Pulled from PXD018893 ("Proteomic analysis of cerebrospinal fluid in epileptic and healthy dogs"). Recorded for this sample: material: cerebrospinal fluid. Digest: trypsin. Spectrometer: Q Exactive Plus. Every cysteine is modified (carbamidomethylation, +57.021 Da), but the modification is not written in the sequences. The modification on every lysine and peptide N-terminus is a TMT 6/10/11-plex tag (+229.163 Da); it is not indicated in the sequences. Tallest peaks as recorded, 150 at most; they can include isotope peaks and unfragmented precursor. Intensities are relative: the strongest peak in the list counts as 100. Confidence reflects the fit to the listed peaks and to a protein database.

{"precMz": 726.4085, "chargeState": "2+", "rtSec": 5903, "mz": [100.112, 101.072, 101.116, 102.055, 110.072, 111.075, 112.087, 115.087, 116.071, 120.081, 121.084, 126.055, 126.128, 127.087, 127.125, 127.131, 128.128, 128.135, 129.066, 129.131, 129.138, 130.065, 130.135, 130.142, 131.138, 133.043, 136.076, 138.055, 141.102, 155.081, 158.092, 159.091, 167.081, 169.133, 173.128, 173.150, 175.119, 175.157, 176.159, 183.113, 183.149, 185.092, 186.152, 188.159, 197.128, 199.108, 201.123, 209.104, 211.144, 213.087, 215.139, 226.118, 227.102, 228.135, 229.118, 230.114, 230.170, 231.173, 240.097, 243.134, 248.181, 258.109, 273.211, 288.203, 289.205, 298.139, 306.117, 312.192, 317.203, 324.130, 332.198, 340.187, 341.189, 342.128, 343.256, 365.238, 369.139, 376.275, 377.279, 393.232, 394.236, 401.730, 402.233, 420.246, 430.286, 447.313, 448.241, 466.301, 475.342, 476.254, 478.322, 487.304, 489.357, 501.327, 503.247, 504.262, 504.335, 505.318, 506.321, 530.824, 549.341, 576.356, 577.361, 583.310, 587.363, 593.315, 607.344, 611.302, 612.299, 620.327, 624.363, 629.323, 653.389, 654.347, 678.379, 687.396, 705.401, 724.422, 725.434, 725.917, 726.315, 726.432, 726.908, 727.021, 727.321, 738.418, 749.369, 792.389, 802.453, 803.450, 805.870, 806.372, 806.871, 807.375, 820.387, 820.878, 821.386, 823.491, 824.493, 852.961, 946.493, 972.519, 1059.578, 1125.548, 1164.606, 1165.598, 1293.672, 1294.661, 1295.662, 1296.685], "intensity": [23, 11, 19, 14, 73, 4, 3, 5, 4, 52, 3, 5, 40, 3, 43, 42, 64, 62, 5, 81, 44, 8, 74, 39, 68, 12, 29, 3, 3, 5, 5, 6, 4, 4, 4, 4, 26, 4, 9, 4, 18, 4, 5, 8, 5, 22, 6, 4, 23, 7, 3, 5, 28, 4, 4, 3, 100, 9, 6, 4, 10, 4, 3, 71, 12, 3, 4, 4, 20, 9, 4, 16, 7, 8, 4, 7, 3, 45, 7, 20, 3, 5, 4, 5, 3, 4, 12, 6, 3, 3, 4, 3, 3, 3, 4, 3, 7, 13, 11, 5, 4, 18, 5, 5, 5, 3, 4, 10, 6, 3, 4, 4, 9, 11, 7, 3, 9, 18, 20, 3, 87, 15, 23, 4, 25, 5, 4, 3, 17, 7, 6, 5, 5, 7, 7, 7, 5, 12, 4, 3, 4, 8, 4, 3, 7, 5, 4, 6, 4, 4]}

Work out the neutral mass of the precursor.
Neutral mass = 2 × (m/z − 1.00728) = 1450.802 Da.

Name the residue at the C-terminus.
Arginine, written R.

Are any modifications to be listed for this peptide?
Nope.

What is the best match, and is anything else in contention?
YIFAVPEDIR, 0.99

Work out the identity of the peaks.
imm E: 102.055
imm R-17: 112.087
imm F: 120.081
imm F M+1: 121.084
reporter ion: 126.128
reporter ion: 127.125
reporter ion: 127.131
reporter ion: 128.128
reporter ion: 128.135
reporter ion: 129.131
reporter ion: 129.138
reporter ion: 130.135
reporter ion: 130.142
reporter ion: 131.138
imm Y: 136.076
y1-17: 158.092
y1: 175.119
whole tag: 230.170
whole tag M+1: 231.173
y2: 288.203
y2 M+1: 289.205
int(IFA): 332.198
int(PED): 342.128
a1: 365.238
b1: 393.232
b1 M+1: 394.236
a2: 478.322
y5: 629.323
b3: 653.389
b4: 724.422
b5: 823.491
b5 M+1: 824.493
y8: 946.493
y9: 1059.578
b8: 1164.606

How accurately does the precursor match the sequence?
We calculate m/z 726.4084, so the error is +0.1 ppm.

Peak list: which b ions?
b1, b3, b4, b5 and b8.

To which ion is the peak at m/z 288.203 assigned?
m/z 288.203 is assigned as y2, that is, the last 2 residues (IR), charge 1+.